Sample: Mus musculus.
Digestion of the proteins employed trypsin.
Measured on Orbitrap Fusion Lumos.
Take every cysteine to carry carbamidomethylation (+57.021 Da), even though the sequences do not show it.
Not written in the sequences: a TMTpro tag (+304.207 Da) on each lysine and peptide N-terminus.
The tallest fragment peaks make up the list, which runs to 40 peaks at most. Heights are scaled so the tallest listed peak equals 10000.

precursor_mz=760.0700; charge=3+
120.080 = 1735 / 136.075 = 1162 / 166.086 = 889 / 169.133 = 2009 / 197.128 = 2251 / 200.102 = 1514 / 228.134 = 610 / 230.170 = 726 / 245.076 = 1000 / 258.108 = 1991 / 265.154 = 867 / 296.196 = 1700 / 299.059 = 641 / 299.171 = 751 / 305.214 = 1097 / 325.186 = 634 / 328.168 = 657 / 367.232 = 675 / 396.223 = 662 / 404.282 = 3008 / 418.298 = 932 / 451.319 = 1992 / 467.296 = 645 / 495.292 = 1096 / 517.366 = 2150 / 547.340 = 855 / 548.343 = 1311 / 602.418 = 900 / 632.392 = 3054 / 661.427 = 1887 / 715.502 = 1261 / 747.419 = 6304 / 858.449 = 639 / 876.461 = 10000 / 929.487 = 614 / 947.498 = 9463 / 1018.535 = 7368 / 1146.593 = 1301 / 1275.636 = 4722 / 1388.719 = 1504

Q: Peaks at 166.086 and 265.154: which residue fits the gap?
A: Taking the difference yields 99.068, in agreement with valine (V), residue mass 99.068.

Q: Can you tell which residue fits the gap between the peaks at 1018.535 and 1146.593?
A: The gap equals 128.058 and corresponds to glutamine (Q), which has a residue mass of 128.059.

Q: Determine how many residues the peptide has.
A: 19 residues in total.

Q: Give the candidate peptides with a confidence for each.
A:
#1 VLDDEAAQELMPVVAGAVF (99%)

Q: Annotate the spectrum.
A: 166.09 = y1 | 265.15 = y2 | 404.28 = b1 | 517.37 = b2 | 632.39 = b3 | 747.42 = b4 | 876.46 = b5 | 947.50 = b6 | 1018.54 = b7 | 1146.59 = b8 | 1275.64 = b9 | 1388.72 = b10 | 858.45 = b5-H2O | 929.49 = b6-H2O | 169.13 = internal PV-CO | 197.13 = internal PV | 200.10 = internal AQ | 228.13 = internal VAG | 245.08 = internal DE | 258.11 = internal QE | 296.20 = internal PVV | 299.17 = internal VAGA | 328.17 = internal MPV | 367.23 = internal PVVA | 495.29 = internal PVVAGA | 120.08 = F immonium | 305.21 = cleaved tag

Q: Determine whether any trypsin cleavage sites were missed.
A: Missed cleavages: none.

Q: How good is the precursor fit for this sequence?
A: Referenced to the computed m/z of 760.0702, the error is -0.2 ppm.